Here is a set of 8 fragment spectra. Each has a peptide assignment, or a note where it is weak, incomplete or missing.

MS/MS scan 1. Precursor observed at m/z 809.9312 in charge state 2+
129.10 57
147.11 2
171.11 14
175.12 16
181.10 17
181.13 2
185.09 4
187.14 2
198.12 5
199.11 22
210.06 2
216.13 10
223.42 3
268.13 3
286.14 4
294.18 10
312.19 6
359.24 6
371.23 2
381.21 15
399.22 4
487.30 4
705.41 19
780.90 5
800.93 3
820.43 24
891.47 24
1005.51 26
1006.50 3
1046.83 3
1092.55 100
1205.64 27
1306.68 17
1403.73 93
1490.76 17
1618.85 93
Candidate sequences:
- KSPTISNADFAQALR (confident)
Chemical formula: C70H115N21O23
Precursor mass error: +0.2 ppm
Cleavages seen: 12 of 14
Organism: Nitrososphaera viennensis
Residues whose order the peaks leave open: F10-A11, A13-L14
Marked peaks:
* 175.12 = y1
* 185.09 = internal SP
* 198.12 = b2-H2O
* 199.11 = b2-NH3
* 216.13 = b2
* 268.13 = internal SPT-H2O
* 286.14 = internal SPT
* 294.18 = internal PTI-H2O
* 312.19 = internal PTI
* 359.24 = y3
* 487.30 = y4
* 705.41 = y6
* 800.93 = prec-H2O²⁺
* 820.43 = y7
* 891.47 = y8
* 1005.51 = y9
* 1092.55 = y10
* 1205.64 = y11
* 1306.68 = y12
* 1403.73 = y13
* 1490.76 = y14
* 1618.85 = prec

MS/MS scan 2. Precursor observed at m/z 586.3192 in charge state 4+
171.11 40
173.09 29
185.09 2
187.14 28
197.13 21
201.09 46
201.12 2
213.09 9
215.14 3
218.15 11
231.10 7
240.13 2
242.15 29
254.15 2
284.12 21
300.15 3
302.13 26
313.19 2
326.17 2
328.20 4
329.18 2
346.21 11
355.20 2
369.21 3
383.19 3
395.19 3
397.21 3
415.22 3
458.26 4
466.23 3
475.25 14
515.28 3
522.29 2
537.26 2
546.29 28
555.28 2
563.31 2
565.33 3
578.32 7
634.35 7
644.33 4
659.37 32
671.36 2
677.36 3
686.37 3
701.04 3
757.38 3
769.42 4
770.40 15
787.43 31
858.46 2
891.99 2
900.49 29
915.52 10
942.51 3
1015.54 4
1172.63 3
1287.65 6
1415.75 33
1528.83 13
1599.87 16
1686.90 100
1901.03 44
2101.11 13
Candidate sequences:
- AAVAETLSAIKDEQKQLAEQAK (confident)
Chemical formula: C100H172N28O36
Precursor mass error: -0.5 ppm
Cleavages seen: 18 of 21
Organism: Nitrososphaera viennensis
Residues whose order the peaks leave open: A1-V3, A21-K22
Marked peaks:
* 171.11 = internal AV
* 173.09 = internal AE-CO
* 187.14 = internal TL-CO
* 197.13 = internal TL-H2O
* 201.09 = internal AE
* 201.12 = y2-NH3
* 213.09 = internal ET-H2O
* 215.14 = internal TL
* 218.15 = y2
* 231.10 = internal ET
* 242.15 = b3
* 284.12 = internal AET-H2O
* 300.15 = internal VAE
* 302.13 = internal AET
* 313.19 = b4
* 328.20 = y3-H2O
* 329.18 = y3-NH3
* 346.21 = y3
* 415.22 = internal AETL
* 458.26 = y8²⁺
* 475.25 = y4
* 522.29 = y9²⁺
* 546.29 = y5
* 634.35 = y17³⁺
* 644.33 = y11²⁺
* 659.37 = y6
* 677.36 = y18³⁺
* 701.04 = y19³⁺
* 769.42 = y7-H2O
* 770.40 = y7-NH3
* 787.43 = y7
* 891.99 = y16-NH3²⁺
* 900.49 = y16²⁺
* 915.52 = y8
* 942.51 = y17-NH3²⁺
* 1015.54 = y18²⁺
* 1172.63 = y10
* 1287.65 = y11
* 1415.75 = y12
* 1528.83 = y13
* 1599.87 = y14
* 1686.90 = y15
* 1901.03 = y17
* 2101.11 = y19

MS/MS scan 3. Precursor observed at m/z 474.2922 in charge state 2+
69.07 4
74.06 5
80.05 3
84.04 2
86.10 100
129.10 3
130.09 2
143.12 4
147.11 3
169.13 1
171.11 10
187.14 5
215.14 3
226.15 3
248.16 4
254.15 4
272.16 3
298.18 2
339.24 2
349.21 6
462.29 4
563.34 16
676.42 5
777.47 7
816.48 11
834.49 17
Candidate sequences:
- IGTITLTTK (confident)
Chemical formula: C42H78N10O14
Precursor mass error: -0.1 ppm
Cleavages seen: 8 of 8
Organism: Nitrososphaera viennensis
Residues whose order the peaks leave open: none
Marked peaks:
* 74.06 = Imm-T
* 86.10 = Imm-L/I
* 129.10 = y1-H2O
* 130.09 = y1-NH3
* 143.12 = a2
* 147.11 = y1
* 171.11 = b2
* 187.14 = internal TI-CO
* 215.14 = internal TI
* 248.16 = y2
* 254.15 = b3-H2O
* 272.16 = b3
* 349.21 = y3
* 462.29 = y4
* 563.34 = y5
* 676.42 = y6
* 777.47 = y7
* 816.48 = y8-H2O
* 834.49 = y8

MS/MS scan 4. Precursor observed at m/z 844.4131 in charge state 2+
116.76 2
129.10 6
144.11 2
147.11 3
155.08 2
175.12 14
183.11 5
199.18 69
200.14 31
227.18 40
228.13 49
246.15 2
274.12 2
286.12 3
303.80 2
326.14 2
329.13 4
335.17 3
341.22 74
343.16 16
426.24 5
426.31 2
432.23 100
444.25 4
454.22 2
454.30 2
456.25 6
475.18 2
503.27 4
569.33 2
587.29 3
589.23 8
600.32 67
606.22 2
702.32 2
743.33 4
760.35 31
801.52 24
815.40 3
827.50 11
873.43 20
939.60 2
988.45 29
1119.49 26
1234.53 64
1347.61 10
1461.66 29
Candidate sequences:
- IINLDMDIC[+57.0215]PAPGMK (confident)
Chemical formula: C72H122N18O22S3
Precursor mass error: -1.6 ppm
Cleavages seen: 12 of 14
Organism: Nitrososphaera viennensis
Residues whose order the peaks leave open: G13-M14
Marked peaks:
* 129.10 = y1-H2O
* 147.11 = y1
* 155.08 = internal PG
* 199.18 = a2
* 200.14 = internal IN-CO
* 227.18 = b2
* 228.13 = internal IN
* 274.12 = internal IC[+57.0215]
* 286.12 = internal PGM
* 329.13 = internal C[+57.0215]PA
* 335.17 = y3
* 341.22 = b3
* 343.16 = internal NLD
* 426.31 = a4
* 432.23 = y4
* 454.30 = b4
* 456.25 = internal INLD
* 475.18 = internal LDMD
* 503.27 = y5
* 569.33 = b5
* 600.32 = y6
* 743.33 = y7-NH3
* 760.35 = y7
* 815.40 = b7
* 873.43 = y8
* 988.45 = y9
* 1119.49 = y10
* 1234.53 = y11
* 1347.61 = y12
* 1461.66 = y13

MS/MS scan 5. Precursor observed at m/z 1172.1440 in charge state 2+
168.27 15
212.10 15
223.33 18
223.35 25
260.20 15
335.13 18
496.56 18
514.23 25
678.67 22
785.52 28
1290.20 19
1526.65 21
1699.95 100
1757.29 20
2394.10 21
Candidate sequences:
- GYNPVIDADLSEVGKAVELILK (tentative)
Marked peaks:
* 212.10 = internal NP
* 260.20 = y2
* 335.13 = b3
* 514.23 = b5-NH3
* 785.52 = y7
* 1699.95 = y16

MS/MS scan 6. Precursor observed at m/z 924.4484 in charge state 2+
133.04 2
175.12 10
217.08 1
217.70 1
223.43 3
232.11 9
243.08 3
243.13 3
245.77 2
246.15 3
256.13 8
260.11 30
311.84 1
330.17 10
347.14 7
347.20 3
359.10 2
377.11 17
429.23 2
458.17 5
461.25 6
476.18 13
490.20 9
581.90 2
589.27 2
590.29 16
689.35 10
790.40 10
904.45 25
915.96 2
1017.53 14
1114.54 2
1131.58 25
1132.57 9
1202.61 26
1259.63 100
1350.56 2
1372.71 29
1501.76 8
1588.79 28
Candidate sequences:
- VC[+57.0215]SELGANLNTVENTAR (confident)
Chemical formula: C74H126N24O29S
Precursor mass error: -1.1 ppm
Cleavages seen: 15 of 16
Organism: Nitrososphaera viennensis
Residues whose order the peaks leave open: V1-C2
Marked peaks:
* 133.04 = Imm-C(cam)
* 175.12 = y1
* 217.08 = internal SE
* 232.11 = a2
* 243.13 = internal EL
* 246.15 = y2
* 260.11 = b2
* 330.17 = internal SEL
* 347.14 = b3
* 347.20 = y3
* 359.10 = internal C[+57.0215]SE-H2O
* 377.11 = internal C[+57.0215]SE
* 458.17 = b4-H2O
* 461.25 = y4
* 476.18 = b4
* 490.20 = internal C[+57.0215]SEL
* 589.27 = b5
* 590.29 = y5
* 689.35 = y6
* 790.40 = y7
* 904.45 = y8
* 1017.53 = y9
* 1114.54 = y10-NH3
* 1131.58 = y10
* 1202.61 = y11
* 1259.63 = y12
* 1372.71 = y13
* 1501.76 = y14
* 1588.79 = y15

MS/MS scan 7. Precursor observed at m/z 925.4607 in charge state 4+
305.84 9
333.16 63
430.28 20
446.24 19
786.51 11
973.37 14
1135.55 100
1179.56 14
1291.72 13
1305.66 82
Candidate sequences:
- IDRLTYEQC[+57.0215]LDELVKEGEKLSFGDDLSDAALR (tentative)
Marked peaks:
* 430.28 = y4
* 446.24 = b7²⁺
* 1179.56 = b9

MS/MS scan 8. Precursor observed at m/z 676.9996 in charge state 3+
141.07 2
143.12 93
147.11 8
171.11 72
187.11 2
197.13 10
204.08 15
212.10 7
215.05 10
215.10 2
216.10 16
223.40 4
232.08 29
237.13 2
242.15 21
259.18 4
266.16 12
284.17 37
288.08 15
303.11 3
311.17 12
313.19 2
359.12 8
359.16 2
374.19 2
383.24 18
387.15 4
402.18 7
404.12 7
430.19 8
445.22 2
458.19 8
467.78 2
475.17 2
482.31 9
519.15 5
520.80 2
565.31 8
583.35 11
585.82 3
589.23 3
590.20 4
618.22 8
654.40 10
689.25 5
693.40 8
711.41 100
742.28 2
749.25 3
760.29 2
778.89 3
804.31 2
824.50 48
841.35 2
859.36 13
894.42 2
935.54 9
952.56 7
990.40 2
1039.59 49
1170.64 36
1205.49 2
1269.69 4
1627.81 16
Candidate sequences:
- GLAC[+57.0215]AGDDVMSQLGATVVHK (confident)
Chemical formula: C84H141N25O29S2
Precursor mass error: +0.1 ppm
Cleavages seen: 16 of 19
Organism: Nitrososphaera viennensis
Residues whose order the peaks leave open: G1-L2, G6-D8
Marked peaks:
* 143.12 = a2
* 147.11 = y1
* 171.11 = b2
* 187.11 = internal DV-CO
* 204.08 = internal AC[+57.0215]-CO
* 215.10 = internal DV
* 216.10 = internal SQ
* 232.08 = internal AC[+57.0215]
* 237.13 = internal VH
* 242.15 = b3
* 266.16 = y2-H2O
* 284.17 = y2
* 288.08 = internal GDD
* 303.11 = internal AC[+57.0215]A
* 359.12 = internal AGDD
* 374.19 = a4
* 383.24 = y3
* 387.15 = internal GDDV
* 402.18 = b4
* 404.12 = internal C[+57.0215]AGD
* 467.78 = y9-H2O²⁺
* 482.31 = y4
* 583.35 = y5
* 585.82 = y11²⁺
* 654.40 = y6
* 693.40 = y7-H2O
* 711.41 = y7
* 742.28 = b8-H2O
* 760.29 = b8
* 778.89 = y15²⁺
* 824.50 = y8
* 841.35 = b9-H2O
* 859.36 = b9
* 894.42 = y17²⁺
* 935.54 = y9-NH3
* 952.56 = y9
* 990.40 = b10
* 1039.59 = y10
* 1170.64 = y11
* 1205.49 = b12
* 1269.69 = y12
* 1627.81 = y16

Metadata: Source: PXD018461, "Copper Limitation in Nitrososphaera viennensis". The biological material was derived from Nitrososphaera viennensis EN76. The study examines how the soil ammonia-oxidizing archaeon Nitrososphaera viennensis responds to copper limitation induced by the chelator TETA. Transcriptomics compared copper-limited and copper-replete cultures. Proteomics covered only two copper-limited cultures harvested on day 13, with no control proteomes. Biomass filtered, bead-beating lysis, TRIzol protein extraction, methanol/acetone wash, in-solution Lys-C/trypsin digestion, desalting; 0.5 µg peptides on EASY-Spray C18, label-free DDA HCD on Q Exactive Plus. Enzyme: trypsin. The instrument used was Q Exactive Plus. These are deconvoluted peaks, so an ion of higher charge, the precursor included, can appear at its 1+ m/z.